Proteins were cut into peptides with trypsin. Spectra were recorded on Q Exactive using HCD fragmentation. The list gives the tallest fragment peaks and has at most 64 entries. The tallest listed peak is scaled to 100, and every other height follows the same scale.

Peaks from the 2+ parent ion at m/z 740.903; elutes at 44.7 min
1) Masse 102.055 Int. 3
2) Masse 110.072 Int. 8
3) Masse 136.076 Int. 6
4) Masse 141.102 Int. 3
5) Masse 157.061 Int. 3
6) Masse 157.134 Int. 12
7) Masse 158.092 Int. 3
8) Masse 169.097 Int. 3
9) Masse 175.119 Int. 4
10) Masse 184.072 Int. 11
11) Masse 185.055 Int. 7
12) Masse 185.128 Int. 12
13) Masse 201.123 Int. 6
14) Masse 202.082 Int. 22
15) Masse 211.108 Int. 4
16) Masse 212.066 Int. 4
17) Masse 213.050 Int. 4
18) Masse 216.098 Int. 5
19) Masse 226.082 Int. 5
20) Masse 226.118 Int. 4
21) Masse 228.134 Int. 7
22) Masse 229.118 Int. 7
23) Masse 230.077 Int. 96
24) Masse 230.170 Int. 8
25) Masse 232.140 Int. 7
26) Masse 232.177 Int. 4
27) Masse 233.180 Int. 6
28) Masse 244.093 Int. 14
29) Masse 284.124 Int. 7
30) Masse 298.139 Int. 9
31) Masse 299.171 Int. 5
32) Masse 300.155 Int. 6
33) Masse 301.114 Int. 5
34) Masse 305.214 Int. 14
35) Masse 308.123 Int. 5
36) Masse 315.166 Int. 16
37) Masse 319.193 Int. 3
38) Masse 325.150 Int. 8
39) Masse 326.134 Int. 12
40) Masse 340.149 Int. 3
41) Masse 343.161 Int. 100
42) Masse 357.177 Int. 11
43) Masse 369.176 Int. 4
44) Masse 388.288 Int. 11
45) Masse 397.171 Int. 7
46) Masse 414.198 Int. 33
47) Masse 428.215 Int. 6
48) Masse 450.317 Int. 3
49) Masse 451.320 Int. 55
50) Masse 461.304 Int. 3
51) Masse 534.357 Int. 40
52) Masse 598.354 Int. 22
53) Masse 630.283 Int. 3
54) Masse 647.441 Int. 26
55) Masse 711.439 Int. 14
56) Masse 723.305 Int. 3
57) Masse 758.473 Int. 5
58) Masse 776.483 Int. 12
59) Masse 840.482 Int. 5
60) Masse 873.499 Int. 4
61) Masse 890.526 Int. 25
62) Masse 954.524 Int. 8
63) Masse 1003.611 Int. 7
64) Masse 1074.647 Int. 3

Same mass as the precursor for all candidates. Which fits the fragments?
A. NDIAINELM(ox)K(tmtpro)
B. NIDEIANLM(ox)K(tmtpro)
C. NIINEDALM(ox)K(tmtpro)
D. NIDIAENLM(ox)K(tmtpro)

NDIAINELM(ox)K(tmtpro) (A).

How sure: 0.99
Peak annotations: 102.055 Imm-E | 157.134 internal IA-CO | 185.128 internal IA | 201.123 internal DI-CO | 202.082 a2 | 212.066 b2-H2O | 213.050 b2-NH3 | 216.098 internal NE-CO | 226.082 internal NE-H2O | 228.134 internal IN | 229.118 internal DI | 230.077 b2 | 244.093 internal NE | 299.171 internal AIN | 300.155 internal DIA | 305.214 tag ion | 315.166 a3 | 325.150 b3-H2O | 326.134 b3-NH3 | 343.161 b3 | 357.177 internal INE | 397.171 b4-NH3 | 414.198 b4 | 428.215 internal AINE | 451.320 y1 | 534.357 y2-CH4SO | 598.354 y2 | 647.441 y3-CH4SO | 711.439 y3 | 776.483 y4-CH4SO | 840.482 y4 | 890.526 y5-CH4SO | 954.524 y5 | 1003.611 y6-CH4SO | 1074.647 y7-CH4SO